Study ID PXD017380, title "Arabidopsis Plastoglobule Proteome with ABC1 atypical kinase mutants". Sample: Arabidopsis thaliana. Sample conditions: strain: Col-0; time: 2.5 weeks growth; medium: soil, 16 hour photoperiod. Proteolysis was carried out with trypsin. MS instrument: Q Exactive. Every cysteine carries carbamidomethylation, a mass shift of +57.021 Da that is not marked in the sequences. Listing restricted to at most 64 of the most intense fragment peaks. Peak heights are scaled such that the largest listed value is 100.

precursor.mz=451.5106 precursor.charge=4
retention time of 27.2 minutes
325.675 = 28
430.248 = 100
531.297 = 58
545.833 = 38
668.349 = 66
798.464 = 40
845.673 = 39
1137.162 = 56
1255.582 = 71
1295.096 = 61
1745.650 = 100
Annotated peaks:
| m/z | ion |
|---|---|
| 325.675 | y6-18^2 |
| 430.248 | y4 |
| 531.297 | y5 |
| 545.833 | y10^2 |
| 668.349 | y6 |
Putative peptide: LVQKEDPVILHTPTGR
How sure: probable, 90%
Theoretical neutral mass: 1802.0050 Da; Precursor mass error: +4.6 ppm; Matched intensity: 44%; Bond coverage: 4 of 15; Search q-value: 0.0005; Order not shown by the fragments: L1-D6, P7-L10, P13-R16